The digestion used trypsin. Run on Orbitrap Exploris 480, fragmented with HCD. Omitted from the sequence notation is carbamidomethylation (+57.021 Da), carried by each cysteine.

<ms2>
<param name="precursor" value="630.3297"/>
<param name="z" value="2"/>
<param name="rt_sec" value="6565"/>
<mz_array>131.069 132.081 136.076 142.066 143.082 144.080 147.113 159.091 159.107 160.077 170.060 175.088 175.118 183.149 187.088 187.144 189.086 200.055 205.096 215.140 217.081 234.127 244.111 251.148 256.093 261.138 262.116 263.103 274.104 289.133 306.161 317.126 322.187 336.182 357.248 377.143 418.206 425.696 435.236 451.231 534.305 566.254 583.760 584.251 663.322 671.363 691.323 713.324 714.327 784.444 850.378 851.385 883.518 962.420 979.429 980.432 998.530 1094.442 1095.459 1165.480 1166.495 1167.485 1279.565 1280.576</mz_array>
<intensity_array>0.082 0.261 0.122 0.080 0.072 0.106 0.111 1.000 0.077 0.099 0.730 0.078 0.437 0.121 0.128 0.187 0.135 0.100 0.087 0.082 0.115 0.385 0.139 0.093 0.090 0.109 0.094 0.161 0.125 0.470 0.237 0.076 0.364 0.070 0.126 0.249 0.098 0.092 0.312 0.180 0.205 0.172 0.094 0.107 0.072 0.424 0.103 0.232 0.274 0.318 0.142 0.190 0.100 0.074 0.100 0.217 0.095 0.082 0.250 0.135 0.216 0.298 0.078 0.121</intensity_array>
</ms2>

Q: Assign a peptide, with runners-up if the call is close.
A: GGFDVLHVPYR
How sure: very high, 99%

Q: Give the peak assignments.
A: 175.118 y1+, 435.236 y3+, 534.305 y4+, 671.363 y5+, 336.182 y5++, 784.444 y6+, 883.518 y7+, 998.530 y8+, 262.116 b3+, 377.143 b4+, 418.206 y3-NH3+, 244.111 b3-H2O+, 234.127 a3+, 136.076 immonium Y

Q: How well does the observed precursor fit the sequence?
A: Against the calculated m/z of 630.3302, the error is -0.8 ppm.

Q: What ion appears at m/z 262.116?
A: Identity of m/z 262.116: b3+ - the first 3 residues (GGF), charge 1+.

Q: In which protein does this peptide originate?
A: Extra-cytoplasmic solute receptor protein (bug, Q1LMJ2), residues 183 to 193.

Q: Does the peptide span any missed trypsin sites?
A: No site was missed.